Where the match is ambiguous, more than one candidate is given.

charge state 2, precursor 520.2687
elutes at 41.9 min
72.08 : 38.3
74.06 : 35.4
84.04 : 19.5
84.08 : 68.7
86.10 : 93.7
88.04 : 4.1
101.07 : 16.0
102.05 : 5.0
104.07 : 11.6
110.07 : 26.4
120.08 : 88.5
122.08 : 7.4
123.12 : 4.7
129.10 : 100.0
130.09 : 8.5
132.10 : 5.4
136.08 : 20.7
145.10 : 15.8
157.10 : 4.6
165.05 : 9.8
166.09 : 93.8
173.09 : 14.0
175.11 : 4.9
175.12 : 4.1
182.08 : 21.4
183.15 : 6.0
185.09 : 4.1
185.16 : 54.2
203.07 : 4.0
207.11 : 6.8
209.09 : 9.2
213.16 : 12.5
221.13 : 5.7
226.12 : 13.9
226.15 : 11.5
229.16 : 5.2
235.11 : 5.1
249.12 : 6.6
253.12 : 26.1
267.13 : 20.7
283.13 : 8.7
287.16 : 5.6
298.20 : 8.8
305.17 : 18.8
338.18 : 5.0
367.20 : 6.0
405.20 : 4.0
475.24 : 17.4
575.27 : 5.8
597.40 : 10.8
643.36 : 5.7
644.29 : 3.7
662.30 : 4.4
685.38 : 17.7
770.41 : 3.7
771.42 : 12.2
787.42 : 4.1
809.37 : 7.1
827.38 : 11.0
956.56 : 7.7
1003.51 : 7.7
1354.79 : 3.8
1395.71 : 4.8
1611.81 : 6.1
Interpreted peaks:
166.09  y1+
253.12  y2+
827.38  y7+
213.16  b2+
787.42  b7+
235.11  y2-H2O+
809.37  y7-H2O+
185.16  a2+
72.08  imm(V)
74.06  imm(T)
84.04  imm(E-H2O)
84.08  imm(K-NH3)
86.10  imm(L/I)
88.04  imm(D)
102.05  imm(E)
120.08  imm(F)
Peptide matches: {"LVKETTDSF": 0.90}
Mods: none
Monoisotopic mass: 1038.5233 Da
Mass error: -0.5 ppm
Backbone bonds with an ion: 3 of 8
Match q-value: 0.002
Species: Homo sapiens
Observed mass: 1038.523 Da

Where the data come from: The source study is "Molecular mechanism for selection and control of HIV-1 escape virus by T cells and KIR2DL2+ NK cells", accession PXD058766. The study covers Homo sapiens and Human immunodeficiency virus 1. Experimental condition: strain: CD4.221-C*12:02; material: B lymphoblastoid cells; treatment: HIV-1 NL4-3 infection; genotype: virus wild type; time: 3 days post infection; extract: HLA class I peptides (W6/32 immunoprecipitation); fraction: odd fraction pool. The spectra come from peptides that were not subjected to protease digestion. These spectra were measured on Q Exactive HF.